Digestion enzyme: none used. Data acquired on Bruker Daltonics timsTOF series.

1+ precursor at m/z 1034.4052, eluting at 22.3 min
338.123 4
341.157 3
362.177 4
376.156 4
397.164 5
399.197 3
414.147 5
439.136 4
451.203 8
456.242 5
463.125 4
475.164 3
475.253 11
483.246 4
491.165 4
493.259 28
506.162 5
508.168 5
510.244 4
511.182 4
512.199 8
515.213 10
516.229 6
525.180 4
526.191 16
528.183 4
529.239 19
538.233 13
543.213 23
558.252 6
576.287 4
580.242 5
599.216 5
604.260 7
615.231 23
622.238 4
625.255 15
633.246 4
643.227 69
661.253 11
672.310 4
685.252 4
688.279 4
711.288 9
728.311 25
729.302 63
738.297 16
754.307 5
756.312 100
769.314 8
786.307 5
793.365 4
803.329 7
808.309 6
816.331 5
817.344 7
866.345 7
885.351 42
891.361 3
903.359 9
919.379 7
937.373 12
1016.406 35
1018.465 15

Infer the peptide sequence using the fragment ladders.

The precursor ion at m/z 1034.4052 carries charge 1+, so its neutral mass is 1033.398 Da.

y series, read from the C-terminus, starting from water plus a proton (19.018):
y 529.239: +510.221 = a gap, left open
y 729.302: +200.063 = a gap (could be A + E, or C + P, in either order)
y 816.331: +87.029 = S
y 903.359: +87.028 = S
Delta (MH+ - last y): 131.05 = M

b series, N-terminal end first, starting from the mass of a proton (1.007):
b 643.227: +642.220 = a gap, left open
b 756.312: +113.085 = L/I
b 885.351: +129.039 = E
Taking water and the last b ion from MH+ leaves 131.04 = M

Across the two ladders, b 643.227 to the complement of y 529.239: 137.05 = H

Reading, N- to C-terminus: MSS<gap 200.063>HLEM (unresolved stretches are given as masses). Leu and Ile weigh the same, so both are written L.

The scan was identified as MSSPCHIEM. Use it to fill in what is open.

- PC: calculated 200.062, observed 200.063
Whole peptide: calculated 1033.403 Da, measured 1033.398.

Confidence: 99%
Explained peaks: 756.312: b(7); 643.227: b(6); 729.302: y(6); 885.351: b(8); 728.311: a(7); 615.231: a(6); 529.239: y(4); 738.297: b(7)-H2O; 711.288: y(6)-H2O; 903.359: y(8); 451.203: int. PCHI; 580.242: int. PCHIE; 816.331: y(7); 338.123: int. PCH